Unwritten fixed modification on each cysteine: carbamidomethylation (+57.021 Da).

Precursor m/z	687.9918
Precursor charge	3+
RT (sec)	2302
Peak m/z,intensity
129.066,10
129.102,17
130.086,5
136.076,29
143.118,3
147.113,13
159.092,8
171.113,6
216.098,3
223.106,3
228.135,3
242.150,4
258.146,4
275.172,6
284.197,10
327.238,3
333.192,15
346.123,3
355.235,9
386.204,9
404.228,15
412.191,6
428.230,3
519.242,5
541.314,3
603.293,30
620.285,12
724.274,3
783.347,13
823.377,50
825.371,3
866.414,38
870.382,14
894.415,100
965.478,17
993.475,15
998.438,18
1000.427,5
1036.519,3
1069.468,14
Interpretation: RTVMDYGAVAGASYTDEQK
Probability correct: 0.99
Lower-ranked matches: none
Modifications: none; Chemical formula: C87H136N24O32S; Monoisotopic mass: 2060.9473 Da; Bonds covered: 11 of 18; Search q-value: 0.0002
Peaks accounted for: 894.415 -> b8 | 823.377 -> b7 | 866.414 -> a8 | 603.293 -> b5 | 136.076 -> immonium Y | 998.438 -> y9 | 129.102 -> y1-H2O | 993.475 -> b9 | 870.382 -> y7 | 1069.468 -> y10 | 783.347 -> y6 | 147.113 -> y1 | 620.285 -> y5 | 129.066 -> internal GA | 386.204 -> y3-H2O | 171.113 -> internal AV | 275.172 -> y2 | 412.191 -> b7++ | 130.086 -> y1-NH3 | 519.242 -> y4 | 258.146 -> y2-NH3 | 242.150 -> internal AVA | 216.098 -> internal GAS | 228.135 -> internal GAV | 346.123 -> internal TDE | 143.118 -> internal AV-CO

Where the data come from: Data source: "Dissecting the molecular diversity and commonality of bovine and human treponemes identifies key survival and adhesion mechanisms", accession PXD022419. Recorded for this sample: organism: Treponema pedis; material: cell pellet. Protease used: trypsin. These spectra were measured on Q Exactive.